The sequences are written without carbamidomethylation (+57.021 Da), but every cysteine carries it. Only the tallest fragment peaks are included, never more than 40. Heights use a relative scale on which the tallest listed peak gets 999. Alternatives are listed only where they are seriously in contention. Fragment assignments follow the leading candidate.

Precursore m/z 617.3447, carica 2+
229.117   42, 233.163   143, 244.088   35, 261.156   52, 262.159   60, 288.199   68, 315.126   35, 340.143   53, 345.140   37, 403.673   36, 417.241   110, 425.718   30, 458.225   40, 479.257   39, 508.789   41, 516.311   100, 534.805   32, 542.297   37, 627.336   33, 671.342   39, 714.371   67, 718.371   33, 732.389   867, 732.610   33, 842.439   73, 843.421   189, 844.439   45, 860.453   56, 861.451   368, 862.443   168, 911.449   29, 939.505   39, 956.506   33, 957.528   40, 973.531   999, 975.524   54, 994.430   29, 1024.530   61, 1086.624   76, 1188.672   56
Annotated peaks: internal VE = 229.117, a2 = 233.163, b2 = 261.156, y2 = 288.199, internal QDT = 345.140, y3 = 417.241, internal LQDT = 458.225, y4 = 516.311, y9-H2O(2+) = 534.805, y6-H2O = 714.371, b6 = 718.371, y6 = 732.389, y7-H2O = 842.439, y7-NH3 = 843.421, y7 = 860.453, y8-NH3 = 956.506, y8 = 973.531, y9 = 1086.624
Peptide call: FLLQDTVELR
Conf.: 99%
PTMs: none
Calculated mass: 1232.6765 Da
Backbone bonds with an ion: 7 of 9
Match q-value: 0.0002
Protein: Eukaryotic translation initiation factor 4 gamma 2 (EIF4G2, P78344)
Location: 296-305

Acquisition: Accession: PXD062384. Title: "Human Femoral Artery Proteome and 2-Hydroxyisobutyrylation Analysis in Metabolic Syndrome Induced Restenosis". Sample source (organism): Homo sapiens. Protease for the digest: trypsin. What were the spectra measured on? timsTOF Pro. Note that fragments of known charge are reported as if singly charged.